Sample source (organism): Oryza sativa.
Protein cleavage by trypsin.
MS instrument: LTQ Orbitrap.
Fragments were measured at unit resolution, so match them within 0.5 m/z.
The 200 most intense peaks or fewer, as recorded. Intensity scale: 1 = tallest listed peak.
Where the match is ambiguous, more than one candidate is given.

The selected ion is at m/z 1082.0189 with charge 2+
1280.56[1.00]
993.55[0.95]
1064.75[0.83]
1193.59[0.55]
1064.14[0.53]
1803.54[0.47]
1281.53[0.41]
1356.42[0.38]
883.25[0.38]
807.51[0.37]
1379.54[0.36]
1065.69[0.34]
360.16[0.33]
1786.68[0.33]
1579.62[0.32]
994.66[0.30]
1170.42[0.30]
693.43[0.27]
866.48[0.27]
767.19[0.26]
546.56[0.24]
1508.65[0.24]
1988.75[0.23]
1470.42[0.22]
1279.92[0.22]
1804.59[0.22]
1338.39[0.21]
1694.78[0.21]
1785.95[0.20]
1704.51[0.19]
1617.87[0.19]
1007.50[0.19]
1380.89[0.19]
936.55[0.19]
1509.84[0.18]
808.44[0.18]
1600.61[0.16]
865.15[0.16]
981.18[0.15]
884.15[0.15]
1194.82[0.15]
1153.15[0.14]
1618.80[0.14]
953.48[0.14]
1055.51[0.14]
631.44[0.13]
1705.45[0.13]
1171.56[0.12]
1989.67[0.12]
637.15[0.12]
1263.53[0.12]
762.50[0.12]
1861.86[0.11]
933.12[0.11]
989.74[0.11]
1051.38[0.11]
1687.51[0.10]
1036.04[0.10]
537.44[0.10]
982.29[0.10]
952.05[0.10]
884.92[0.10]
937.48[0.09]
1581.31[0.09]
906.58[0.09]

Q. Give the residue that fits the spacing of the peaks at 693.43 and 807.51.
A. The two peaks differ by 114.08; this matches asparagine (N), residue mass 114.04.

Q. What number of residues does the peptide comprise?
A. Residue count: 21.

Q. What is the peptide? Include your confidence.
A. NALGLDAEVSEAGENFSVGQR (99%)

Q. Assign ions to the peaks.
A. 1280.56: y12, 993.55: y9, 1064.75: y10, 1193.59: y11, 1803.54: b18, 1281.53: y12+i, 1356.42: b14, 883.25: b9, 807.51: y7, 1379.54: y13, 1065.69: y10+i, 360.16: y3, 1786.68: b18-NH3, 1579.62: y15, 994.66: y9+i, 1170.42: b12, 693.43: y6, 866.48: b9-NH3, 767.19: b8-NH3, 1508.65: y14, 1988.75: b20, 1470.42: b15, 1804.59: b18+i, 1338.39: b14-H2O, 1694.78: y16, 1704.51: b17, 1617.87: b16, 936.55: y8, 1509.84: y14+i, 808.44: y7+i, 1600.61: b16-NH3, 884.15: b9+i, 1618.80: b16+i, 953.48: b10-NH3, 1705.45: b17+i, 1171.56: b12+i, 1989.67: b20+i, 637.15: b7-H2O, 1263.53: y12-NH3, 933.12: y18^2, 989.74: y19^2, 937.48: y8+i

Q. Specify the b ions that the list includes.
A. b9, b12, b14, b15, b16, b17, b18 and b20.